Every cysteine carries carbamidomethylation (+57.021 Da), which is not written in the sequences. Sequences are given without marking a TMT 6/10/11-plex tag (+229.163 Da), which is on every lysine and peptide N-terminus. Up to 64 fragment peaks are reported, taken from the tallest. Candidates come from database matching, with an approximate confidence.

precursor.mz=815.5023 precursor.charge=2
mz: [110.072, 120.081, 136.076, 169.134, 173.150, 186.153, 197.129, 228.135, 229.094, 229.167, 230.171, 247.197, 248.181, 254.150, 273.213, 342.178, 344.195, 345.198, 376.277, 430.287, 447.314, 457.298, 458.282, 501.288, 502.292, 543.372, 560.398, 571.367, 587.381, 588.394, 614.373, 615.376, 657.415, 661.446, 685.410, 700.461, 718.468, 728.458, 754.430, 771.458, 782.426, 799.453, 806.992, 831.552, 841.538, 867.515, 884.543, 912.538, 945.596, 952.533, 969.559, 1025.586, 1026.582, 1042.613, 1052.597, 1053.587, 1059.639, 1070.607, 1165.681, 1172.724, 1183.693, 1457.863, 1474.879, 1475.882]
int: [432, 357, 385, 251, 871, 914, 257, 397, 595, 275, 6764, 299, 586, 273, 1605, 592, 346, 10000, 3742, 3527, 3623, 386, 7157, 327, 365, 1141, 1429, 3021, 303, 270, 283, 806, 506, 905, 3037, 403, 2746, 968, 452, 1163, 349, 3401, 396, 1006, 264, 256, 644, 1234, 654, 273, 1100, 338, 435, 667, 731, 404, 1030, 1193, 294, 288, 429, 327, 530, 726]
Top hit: DLLNPKN(deam)K
Reliability: probable, 90%
Modifications: deamidation on N7
Chemical formula: C65[13C]12H131N14[15N]3O20
Share of listed intensity explained: 50%
Backbone bonds with an ion: 5 of 7
Precursor neutral mass: 1628.990 Da
What each peak is:
* 228.14 = int. LN
* 230.17 = whole tag
* 345.20 = b1
* 376.28 = y1
* 430.29 = a2
* 458.28 = b2
* 543.37 = a3
* 571.37 = b3
* 657.42 = a4
* 685.41 = b4
* 806.99 = prec-NH3²⁺

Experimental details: The sample was prepared from Mus musculus. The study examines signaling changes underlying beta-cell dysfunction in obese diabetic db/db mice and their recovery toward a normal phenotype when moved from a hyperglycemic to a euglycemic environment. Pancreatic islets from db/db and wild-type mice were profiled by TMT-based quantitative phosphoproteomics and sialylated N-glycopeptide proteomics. Sample conditions: strain: C57BL/6J; material: pancreatic islets.